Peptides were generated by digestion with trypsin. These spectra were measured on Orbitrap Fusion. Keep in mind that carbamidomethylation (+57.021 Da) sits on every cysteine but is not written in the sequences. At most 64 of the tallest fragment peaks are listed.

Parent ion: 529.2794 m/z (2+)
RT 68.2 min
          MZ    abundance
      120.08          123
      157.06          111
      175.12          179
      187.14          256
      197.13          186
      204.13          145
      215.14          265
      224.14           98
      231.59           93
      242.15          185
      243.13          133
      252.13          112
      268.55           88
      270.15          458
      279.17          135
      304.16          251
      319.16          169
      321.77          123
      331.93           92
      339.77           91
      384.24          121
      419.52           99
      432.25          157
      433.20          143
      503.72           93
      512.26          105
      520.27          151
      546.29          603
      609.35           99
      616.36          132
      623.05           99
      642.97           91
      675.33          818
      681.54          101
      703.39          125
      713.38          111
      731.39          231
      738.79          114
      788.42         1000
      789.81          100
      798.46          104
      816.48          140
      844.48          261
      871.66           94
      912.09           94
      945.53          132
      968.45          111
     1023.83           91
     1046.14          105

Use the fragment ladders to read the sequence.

At charge 2+, a precursor m/z of 529.2794 gives a neutral mass of 1056.544 Da.

The y ladder begins at 19.018 (water plus a proton) and is read from the C-terminus:
y1 175.12: +156.10 = R
y2 304.16: +129.04 = E
y4 546.29: +242.13 = possibly E + L/I, or K + N (order not shown)
y5 675.33: +129.04 = E
y6 788.42: +113.09 = L/I
What is left from the last y ion to MH+: 269.13 = unidentified residues

The b series goes from the N-terminus, and its starting value is a proton (1.007):
b1 157.06: +156.05 = Q with the terminal +27.99
b2 270.15: +113.09 = L/I

Putting the steps together: [+27.9949]-QLLE{242.13}ER. This is not a full sequence. L = Leu or Ile.

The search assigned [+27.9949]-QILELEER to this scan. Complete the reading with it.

The gap of 242.13 is LE, calculated 242.127.
Peptide mass: 1056.545 Da (calculated).

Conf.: 0.90
Matched peaks: y1 at 175.12, y2 at 304.16, y4 at 546.29, y5 at 675.33, y6 at 788.42, b1 at 157.06, b2 at 270.15, b2-H2O at 252.13, a2 at 242.15, p-H2O(2+) at 520.27, internal LE-CO at 215.14, internal LE at 243.13